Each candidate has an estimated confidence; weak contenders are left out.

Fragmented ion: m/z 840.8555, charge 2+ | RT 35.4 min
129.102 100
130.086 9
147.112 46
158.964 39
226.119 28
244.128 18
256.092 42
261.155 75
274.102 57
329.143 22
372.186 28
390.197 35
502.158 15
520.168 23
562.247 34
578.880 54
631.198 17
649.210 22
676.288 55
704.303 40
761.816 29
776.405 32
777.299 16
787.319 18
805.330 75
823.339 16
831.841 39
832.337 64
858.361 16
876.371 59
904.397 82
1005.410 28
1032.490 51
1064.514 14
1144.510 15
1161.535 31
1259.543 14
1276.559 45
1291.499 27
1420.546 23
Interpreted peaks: 147.112 y1 +K | 261.155 y2 +N | 390.197 y3 +E | 562.247 y5 +GD | 676.288 y6 +N | 805.330 y7 +E | 904.397 y8 +V | 1032.490 y9 +K | 1161.535 y10 +E | 1276.559 y11 +D | 704.303 y12++ +M | 761.816 y13++ +D | 274.102 b3 +GTD | 520.168 b5 +MD | 649.210 b6 +E | 777.299 b7 +K | 876.371 b8 +V | 1005.410 b9 +E | 1291.499 b12 +NGD | 1420.546 b13 +E | 129.102 y1-H2O | 130.086 y1-NH3 | 244.128 y2-NH3 | 372.186 y3-H2O | 787.319 y7-H2O | 1144.510 y10-NH3 | 1259.543 y11-NH3 | 256.092 b3-H2O | 502.158 b5-H2O | 631.198 b6-H2O | 858.361 b8-H2O | 831.841 parent-H2O++ | 832.337 parent-NH3++
Leading candidate: GTDMDEKVENGDENK, probability 99%
Modified residues: none
Molecular formula: C65H105N19O31S
Monoisotopic mass: 1679.6945 Da
Precursor mass error: +1.2 ppm
Intensity explained: 86%
Bond coverage: 12 of 14
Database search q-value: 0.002

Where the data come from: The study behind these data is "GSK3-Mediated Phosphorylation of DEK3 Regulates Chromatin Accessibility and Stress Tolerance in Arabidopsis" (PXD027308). Organism(s): Arabidopsis thaliana. Proteins were subjected to digestion with trypsin. MS/MS on Q Exactive, fragmentation by HCD.